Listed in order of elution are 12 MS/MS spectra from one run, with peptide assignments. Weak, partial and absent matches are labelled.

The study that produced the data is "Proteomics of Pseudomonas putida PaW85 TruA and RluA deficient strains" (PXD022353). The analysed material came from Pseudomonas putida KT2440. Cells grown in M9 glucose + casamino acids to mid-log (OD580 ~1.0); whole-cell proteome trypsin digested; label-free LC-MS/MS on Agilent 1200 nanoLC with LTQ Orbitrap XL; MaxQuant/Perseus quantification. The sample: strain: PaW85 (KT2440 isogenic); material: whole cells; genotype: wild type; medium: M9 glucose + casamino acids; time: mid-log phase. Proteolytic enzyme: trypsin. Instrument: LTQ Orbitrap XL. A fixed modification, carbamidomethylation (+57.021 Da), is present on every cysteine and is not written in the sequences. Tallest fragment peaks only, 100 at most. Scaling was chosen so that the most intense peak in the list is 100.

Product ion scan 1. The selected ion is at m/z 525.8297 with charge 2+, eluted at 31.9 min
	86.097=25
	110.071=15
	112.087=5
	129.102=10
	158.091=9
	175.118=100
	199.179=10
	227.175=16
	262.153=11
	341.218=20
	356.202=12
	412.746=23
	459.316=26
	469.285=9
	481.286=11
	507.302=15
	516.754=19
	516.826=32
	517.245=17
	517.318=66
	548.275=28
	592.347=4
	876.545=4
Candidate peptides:
#1 LLLHDKRR, 98%
Modified residues: none
Calculated monoisotopic mass: 1049.6458 Da
Precursor error: -0.9 ppm
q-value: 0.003
Observed mass: 1049.645 Da
Peak labels: {"86.097": "Imm-L/I", "110.071": "Imm-H", "112.087": "Imm-R-NH3", "158.091": "y1-NH3", "175.118": "y1", "199.179": "a2", "227.175": "b2", "356.202": "y5++", "412.746": "y6++", "459.316": "y3", "469.285": "y7++", "516.826": "p-H2O++", "517.318": "p-NH3++", "592.347": "b5", "876.545": "b7"}

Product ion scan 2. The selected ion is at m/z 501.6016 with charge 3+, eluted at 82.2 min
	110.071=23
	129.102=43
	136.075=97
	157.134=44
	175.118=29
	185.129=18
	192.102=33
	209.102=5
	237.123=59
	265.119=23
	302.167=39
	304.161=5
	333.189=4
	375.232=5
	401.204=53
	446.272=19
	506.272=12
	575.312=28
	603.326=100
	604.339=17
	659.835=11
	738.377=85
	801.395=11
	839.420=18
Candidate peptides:
#1 ALAHAHAEVPMLSR, 90%
Modified residues: none
Calculated monoisotopic mass: 1501.7824 Da
Precursor error: +0.4 ppm
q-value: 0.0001
Observed mass: 1501.783 Da
Peak labels: {"110.071": "Imm-H", "157.134": "a2", "175.118": "y1", "185.129": "b2", "209.102": "internal AH", "302.167": "y5++", "375.232": "y3", "401.204": "b8++", "506.272": "y4", "603.326": "y5", "659.835": "y12++", "801.395": "b8"}

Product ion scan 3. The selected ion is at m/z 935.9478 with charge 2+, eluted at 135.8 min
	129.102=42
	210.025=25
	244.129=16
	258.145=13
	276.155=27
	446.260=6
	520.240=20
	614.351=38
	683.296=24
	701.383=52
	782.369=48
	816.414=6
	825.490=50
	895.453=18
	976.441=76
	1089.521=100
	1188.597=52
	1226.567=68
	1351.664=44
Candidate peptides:
#1 KDFEYVICDSPAGIEK, 99%
Modified residues: only the fixed ones
Calculated monoisotopic mass: 1869.8819 Da
Precursor error: -0.4 ppm
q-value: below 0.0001
Observed mass: 1869.881 Da
Peak labels: {"129.102": "y1-H2O", "244.129": "b2", "258.145": "y2-H2O", "276.155": "y2", "446.260": "y4", "520.240": "b4", "614.351": "y6", "683.296": "b5", "701.383": "y7", "782.369": "b6", "816.414": "y8", "895.453": "b7", "976.441": "y9", "1089.521": "y10", "1188.597": "y11", "1351.664": "y12"}

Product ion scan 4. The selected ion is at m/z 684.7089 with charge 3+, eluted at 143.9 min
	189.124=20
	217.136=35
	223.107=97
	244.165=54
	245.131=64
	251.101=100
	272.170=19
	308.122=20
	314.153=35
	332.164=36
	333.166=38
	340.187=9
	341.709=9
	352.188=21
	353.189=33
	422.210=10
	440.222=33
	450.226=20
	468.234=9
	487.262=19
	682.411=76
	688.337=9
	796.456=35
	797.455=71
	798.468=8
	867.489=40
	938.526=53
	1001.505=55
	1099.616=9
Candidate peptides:
#1 VKNQVM(ox)DGLLAANPIEVPK, 90%
Modified residues: oxidation on M6
Calculated monoisotopic mass: 2051.1085 Da
Precursor error: -1.8 ppm
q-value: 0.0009
Observed mass: 2051.105 Da
Peak labels: {"244.165": "y2", "340.187": "internal PIE", "341.709": "y6++", "682.411": "y6", "796.456": "y7", "867.489": "y8", "938.526": "y9", "1001.505": "b9"}

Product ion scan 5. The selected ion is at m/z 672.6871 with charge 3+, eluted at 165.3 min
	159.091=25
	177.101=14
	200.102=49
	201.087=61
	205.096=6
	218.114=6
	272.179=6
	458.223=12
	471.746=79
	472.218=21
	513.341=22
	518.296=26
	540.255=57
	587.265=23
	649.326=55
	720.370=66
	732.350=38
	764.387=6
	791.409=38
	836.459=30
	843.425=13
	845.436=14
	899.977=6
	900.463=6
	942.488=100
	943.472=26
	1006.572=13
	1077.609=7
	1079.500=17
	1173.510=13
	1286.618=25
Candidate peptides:
#1 MGHRQWFTEIKITGIQA, 90%
Modified residues: none
Calculated monoisotopic mass: 2015.0411 Da
Precursor error: -0.8 ppm
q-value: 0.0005
Observed mass: 2015.039 Da
Peak labels: {"159.091": "Imm-W", "200.102": "y2-H2O", "201.087": "y2-NH3", "218.114": "y2", "472.218": "b7++", "587.265": "b9++", "764.387": "b12++", "843.425": "b14++", "899.977": "b15++", "1173.510": "b9", "1286.618": "b10"}

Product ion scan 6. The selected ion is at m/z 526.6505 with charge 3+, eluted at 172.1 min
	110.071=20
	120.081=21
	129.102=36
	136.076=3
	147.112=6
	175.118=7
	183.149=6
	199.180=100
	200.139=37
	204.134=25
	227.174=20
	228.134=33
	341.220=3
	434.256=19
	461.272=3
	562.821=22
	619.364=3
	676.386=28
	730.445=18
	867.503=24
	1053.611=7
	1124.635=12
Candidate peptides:
#1 IINIASVHGLVGSIGK, 99%
Modified residues: none
Calculated monoisotopic mass: 1576.9301 Da
Precursor error: -0.3 ppm
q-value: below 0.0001
Observed mass: 1576.930 Da
Peak labels: {"110.071": "Imm-H", "129.102": "y1-H2O", "147.112": "y1", "199.180": "a2", "200.139": "internal IN-CO", "204.134": "y2", "227.174": "b2", "228.134": "internal IN", "341.220": "b3", "434.256": "y9++", "461.272": "y5", "562.821": "y12++", "619.364": "y13++", "676.386": "y14++", "730.445": "y8", "867.503": "y9", "1053.611": "y11", "1124.635": "y12"}

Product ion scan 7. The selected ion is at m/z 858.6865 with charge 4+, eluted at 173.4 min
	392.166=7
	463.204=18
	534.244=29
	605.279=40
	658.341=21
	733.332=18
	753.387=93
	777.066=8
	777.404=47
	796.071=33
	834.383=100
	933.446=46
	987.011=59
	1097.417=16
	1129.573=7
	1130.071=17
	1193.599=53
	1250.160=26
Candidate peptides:
#1 RSNLQVDHPRLELIEGDVADAGLVTQAAAGCR, 90%
Modified residues: only the fixed ones
Calculated monoisotopic mass: 3430.7375 Da
Precursor error: -6.0 ppm
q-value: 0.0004
Observed mass: 3430.717 Da
Peak labels: {"392.166": "y3", "463.204": "y4", "534.244": "y5", "605.279": "y6", "658.341": "b17+++", "733.332": "y7", "753.387": "b20+++", "777.066": "b21+++", "796.071": "b22+++", "834.383": "y8", "933.446": "y9", "987.011": "b17++", "1129.573": "b20++", "1130.071": "b20++ isotope", "1193.599": "b22++", "1250.160": "b23++"}

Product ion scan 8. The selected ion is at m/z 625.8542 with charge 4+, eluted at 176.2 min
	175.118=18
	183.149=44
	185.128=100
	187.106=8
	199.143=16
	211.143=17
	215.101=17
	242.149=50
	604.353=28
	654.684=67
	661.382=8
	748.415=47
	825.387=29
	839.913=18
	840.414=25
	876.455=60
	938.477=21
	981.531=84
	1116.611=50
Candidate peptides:
#1 LALAGLPISAADKYPASLSGGMIKR, 45%
#2 LALAGLPLSAADKYPASLSGGMIKR, 45%
Observed mass: 2499.388 Da
Peak labels, taking the likeliest candidate: {"175.118": "y1", "183.149": "internal LP-CO", "185.128": "b2", "211.143": "internal LP", "242.149": "internal LAG", "604.353": "y5", "654.684": "y19+++", "661.382": "y6", "748.415": "y7", "876.455": "y17++", "981.531": "y19++", "1116.611": "y11"}

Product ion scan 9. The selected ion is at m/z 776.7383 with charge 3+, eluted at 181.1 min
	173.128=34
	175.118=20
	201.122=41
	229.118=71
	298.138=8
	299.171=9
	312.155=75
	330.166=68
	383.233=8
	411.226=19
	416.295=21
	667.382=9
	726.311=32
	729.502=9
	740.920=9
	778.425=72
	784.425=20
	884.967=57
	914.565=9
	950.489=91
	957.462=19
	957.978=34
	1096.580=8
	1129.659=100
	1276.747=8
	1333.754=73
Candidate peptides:
#1 IDTVMSNSFGFGGTNATLVLKR, 99%
Modified residues: none
Calculated monoisotopic mass: 2327.1944 Da
Precursor error: -0.6 ppm
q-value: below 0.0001
Observed mass: 2327.193 Da
Peak labels: {"175.118": "y1", "201.122": "a2", "229.118": "b2", "312.155": "b3-H2O", "330.166": "b3", "411.226": "b4-H2O", "416.295": "y3", "667.382": "y13++", "729.502": "y6", "740.920": "y14++", "784.425": "y15++", "884.967": "y17++", "914.565": "y8", "950.489": "y18++", "1129.659": "y11", "1276.747": "y12", "1333.754": "y13"}

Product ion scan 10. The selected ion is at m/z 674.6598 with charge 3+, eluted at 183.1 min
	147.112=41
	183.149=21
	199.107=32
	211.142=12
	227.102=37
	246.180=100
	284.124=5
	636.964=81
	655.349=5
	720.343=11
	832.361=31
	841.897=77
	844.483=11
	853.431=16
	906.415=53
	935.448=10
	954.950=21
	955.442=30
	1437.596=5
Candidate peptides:
#1 LPEGWANGRDGVDFFDVK, 90%
Modified residues: none
Calculated monoisotopic mass: 2020.9643 Da
Precursor error: -3.3 ppm
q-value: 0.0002
Observed mass: 2020.958 Da
Peak labels: {"147.112": "y1", "183.149": "a2", "199.107": "internal PE-CO", "211.142": "b2", "227.102": "internal PE", "246.180": "y2", "284.124": "internal PEG", "636.964": "y17+++", "655.349": "y5", "720.343": "y13++", "841.897": "y15++", "906.415": "y16++", "954.950": "y17++"}

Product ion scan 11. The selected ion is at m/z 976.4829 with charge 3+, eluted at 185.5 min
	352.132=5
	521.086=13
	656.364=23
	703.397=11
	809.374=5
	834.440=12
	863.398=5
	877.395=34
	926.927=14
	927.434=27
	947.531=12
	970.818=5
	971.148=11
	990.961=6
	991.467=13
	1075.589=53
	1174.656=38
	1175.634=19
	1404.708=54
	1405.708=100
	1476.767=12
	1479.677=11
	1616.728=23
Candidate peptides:
#1 GMYLLEEDTREAAHHVQLMGSGTILR, 90%
Modified residues: none
Calculated monoisotopic mass: 2926.4429 Da
Precursor error: -5.5 ppm
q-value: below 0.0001
Observed mass: 2926.427 Da
Peak labels: {"352.132": "b3", "656.364": "y12++", "703.397": "y7", "834.440": "y8", "877.395": "b15++", "926.927": "b16++", "927.434": "b16++ isotope", "947.531": "y9", "970.818": "p-NH3+++", "971.148": "p-NH3+++ isotope", "990.961": "b17++", "991.467": "b17++ isotope", "1075.589": "y10", "1174.656": "y11", "1479.677": "b13", "1616.728": "b14"}

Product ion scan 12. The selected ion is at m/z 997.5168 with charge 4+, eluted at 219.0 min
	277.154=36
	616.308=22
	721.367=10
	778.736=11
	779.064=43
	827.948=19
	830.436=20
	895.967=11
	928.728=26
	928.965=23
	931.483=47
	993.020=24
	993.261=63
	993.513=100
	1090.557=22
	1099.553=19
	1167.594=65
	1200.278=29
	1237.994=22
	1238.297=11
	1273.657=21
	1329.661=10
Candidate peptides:
#1 YLIGSGKVEELHDLVHAEQVDLVIFNHTLTPSQER, 90%
Modified residues: none
Calculated monoisotopic mass: 3986.0538 Da
Precursor error: -3.9 ppm
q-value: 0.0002
Observed mass: 3986.038 Da
Peak labels: {"277.154": "b2", "616.308": "y5", "721.367": "b13++", "778.736": "y20+++", "827.948": "y14++", "830.436": "y7", "895.967": "b16++", "931.483": "y8", "993.020": "p-H2O++++", "993.261": "p-NH3++++", "993.513": "p-NH3++++ isotope", "1090.557": "y19-NH3++", "1167.594": "y20++", "1273.657": "y22++", "1329.661": "y11"}